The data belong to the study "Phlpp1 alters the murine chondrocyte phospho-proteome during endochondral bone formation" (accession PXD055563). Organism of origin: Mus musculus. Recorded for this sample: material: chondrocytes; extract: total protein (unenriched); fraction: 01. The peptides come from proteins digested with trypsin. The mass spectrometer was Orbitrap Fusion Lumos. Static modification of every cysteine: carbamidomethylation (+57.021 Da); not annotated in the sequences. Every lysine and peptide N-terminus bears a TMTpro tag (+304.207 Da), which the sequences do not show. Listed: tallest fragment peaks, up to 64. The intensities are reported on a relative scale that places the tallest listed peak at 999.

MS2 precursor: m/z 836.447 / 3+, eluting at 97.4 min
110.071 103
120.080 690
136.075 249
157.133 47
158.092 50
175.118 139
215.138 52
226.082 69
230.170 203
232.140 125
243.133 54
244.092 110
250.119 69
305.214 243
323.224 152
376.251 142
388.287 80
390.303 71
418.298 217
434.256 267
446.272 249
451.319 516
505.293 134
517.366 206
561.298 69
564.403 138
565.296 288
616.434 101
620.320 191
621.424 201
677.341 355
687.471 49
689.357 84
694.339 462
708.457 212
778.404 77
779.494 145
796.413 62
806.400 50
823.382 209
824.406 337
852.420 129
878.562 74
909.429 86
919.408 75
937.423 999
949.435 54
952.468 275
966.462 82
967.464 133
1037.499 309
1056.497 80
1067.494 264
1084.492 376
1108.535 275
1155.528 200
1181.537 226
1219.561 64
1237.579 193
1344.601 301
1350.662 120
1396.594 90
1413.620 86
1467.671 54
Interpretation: AEN(+0.98)GFQDNYSVVVASGLK
Confidence: confident, 99%
Close rivals: none
PTMs: deamidation on N3
Calculated mass: 2506.3201 Da
Matched intensity: 41%
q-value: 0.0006
Organism: Mus musculus
Order not shown by the fragments: S10-V12
What each peak is:
imm. F: 120.080
imm. Y: 136.075
cleaved tag: 305.214
b1: 376.251
y1: 451.319
b2: 505.293
y2: 564.403
b3: 620.320
y3: 621.424
b4: 677.341
y4: 708.457
y5: 779.494
a5: 796.413
b5-H2O: 806.400
b5: 824.406
y6: 878.562
b6: 952.468
b7: 1067.494
b8: 1181.537
b9: 1344.601
b10-H2O: 1413.620